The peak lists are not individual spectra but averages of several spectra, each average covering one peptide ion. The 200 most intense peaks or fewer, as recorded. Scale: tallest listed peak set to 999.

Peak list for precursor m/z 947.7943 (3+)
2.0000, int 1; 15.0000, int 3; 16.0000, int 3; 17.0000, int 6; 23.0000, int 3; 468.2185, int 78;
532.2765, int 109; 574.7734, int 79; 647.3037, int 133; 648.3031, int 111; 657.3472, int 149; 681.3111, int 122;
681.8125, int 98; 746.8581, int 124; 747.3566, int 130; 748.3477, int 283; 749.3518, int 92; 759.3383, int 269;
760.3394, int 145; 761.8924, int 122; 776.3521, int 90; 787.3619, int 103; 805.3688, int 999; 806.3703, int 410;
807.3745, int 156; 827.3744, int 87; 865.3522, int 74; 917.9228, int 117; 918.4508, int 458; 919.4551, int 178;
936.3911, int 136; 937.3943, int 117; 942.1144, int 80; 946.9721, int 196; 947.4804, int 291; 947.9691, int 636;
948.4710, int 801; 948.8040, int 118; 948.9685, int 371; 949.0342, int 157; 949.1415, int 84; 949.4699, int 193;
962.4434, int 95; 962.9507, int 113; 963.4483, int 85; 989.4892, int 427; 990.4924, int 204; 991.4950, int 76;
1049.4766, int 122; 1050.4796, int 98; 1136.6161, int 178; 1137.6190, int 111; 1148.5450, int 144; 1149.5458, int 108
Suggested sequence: YTGGSSSGPAALVSSGLC(cam)SIAIGTDGGGSVR
Assignment confidence: highly likely, 90%
Modifications: carbamidomethylation on C18 | Formula: C117H193N35O45S | Bonds covered: 10 of 30 | Residues the ladder does not order: Y1-A10, S14-I20, G26-R31
Fragment ions: 532.2765 [y6] | 647.3037 [y7] | 748.3477 [y8] | 805.3688 [y9] | 918.4508 [y10] | 989.4892 [y11] | 865.3522 [b10] | 936.3911 [b11] | 1049.4766 [b12] | 1148.5450 [b13] | 787.3619 [y9-H2O] | 942.1144 [prec-NH3+++] | 648.3031 [y7 isotope] | 749.3518 [y8 isotope] | 806.3703 [y9 isotope] | 807.3745 [y9 2nd isotope] | 919.4551 [y10 isotope] | 937.3943 [b11 isotope] | 990.4924 [y11 isotope] | 991.4950 [y11 2nd isotope] | 1050.4796 [b12 isotope] | 1149.5458 [b13 isotope]

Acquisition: The origin of the sample is Zea mays. MS2 fragmentation method: CID.